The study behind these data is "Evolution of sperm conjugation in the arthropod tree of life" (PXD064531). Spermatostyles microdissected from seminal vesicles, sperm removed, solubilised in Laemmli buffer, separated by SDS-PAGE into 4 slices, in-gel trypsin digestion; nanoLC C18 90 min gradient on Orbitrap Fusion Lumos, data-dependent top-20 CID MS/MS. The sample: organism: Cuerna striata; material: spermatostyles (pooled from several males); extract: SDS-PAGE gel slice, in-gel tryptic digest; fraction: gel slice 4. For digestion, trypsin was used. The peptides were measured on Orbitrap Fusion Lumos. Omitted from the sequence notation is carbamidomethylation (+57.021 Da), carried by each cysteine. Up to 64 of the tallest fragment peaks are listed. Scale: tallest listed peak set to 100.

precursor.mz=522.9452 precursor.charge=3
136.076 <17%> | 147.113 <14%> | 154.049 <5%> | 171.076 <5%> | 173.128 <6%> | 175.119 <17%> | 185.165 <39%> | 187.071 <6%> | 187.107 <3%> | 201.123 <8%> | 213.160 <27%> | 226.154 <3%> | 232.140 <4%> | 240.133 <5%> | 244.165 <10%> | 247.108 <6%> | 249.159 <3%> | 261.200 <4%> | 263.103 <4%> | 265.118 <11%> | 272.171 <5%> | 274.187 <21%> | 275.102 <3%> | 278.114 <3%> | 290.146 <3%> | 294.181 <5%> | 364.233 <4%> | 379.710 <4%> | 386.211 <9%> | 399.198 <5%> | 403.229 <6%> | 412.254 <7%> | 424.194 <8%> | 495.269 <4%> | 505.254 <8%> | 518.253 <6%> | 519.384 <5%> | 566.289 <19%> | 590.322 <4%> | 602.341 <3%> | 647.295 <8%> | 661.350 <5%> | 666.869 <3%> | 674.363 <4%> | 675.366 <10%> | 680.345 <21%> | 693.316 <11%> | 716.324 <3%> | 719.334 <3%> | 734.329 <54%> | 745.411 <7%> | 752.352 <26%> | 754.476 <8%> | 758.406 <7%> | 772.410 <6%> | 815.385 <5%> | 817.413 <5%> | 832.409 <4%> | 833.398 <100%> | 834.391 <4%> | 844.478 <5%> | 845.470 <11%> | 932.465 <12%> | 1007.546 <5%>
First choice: SM(ox)YNTSITLKPAPK 90%
Modified residues: oxidation on M2 | Formula: C69H115N17O22S | Precursor error: +0.9 ppm | Matched intensity: 10% | Observed mass: 1565.814 Da
Fragment matches: 136.076 imm. Y | 147.113 y1 | 171.076 b2-64 | 226.154 y2-18 | 244.165 y2 | 412.254 y4 | 666.869 y12^2 | 754.476 y7